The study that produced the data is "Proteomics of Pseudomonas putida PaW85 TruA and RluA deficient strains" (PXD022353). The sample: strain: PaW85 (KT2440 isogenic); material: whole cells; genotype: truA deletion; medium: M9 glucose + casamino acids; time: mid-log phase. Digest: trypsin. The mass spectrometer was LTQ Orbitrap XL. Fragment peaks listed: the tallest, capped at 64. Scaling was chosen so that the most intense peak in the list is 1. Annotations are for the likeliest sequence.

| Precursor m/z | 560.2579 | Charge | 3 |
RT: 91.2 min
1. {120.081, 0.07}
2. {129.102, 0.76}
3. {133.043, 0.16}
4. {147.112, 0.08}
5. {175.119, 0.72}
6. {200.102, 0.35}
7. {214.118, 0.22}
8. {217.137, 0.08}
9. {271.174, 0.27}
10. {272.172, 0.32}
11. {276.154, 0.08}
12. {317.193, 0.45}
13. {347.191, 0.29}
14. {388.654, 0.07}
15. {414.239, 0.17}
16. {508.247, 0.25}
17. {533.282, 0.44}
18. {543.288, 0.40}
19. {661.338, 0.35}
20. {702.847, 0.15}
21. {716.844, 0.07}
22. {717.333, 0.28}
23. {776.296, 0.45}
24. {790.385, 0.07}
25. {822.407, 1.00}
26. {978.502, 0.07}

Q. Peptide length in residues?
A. 13 amino acid residues.

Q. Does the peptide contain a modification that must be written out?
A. Yes - carbamidomethylation on C1.

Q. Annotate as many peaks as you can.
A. y1+ at 175.12, y2+ at 272.17, y4+ at 533.28, y5+ at 661.34, y6+ at 790.39, y11++ at 702.85, b6+ at 776.30, b6++ at 388.65, y8-NH3++ at 508.25, a1+ at 133.04, Imm-F at 120.08

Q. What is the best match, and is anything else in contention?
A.
#1 C(cam)NSREELEQNFPR, probability 99%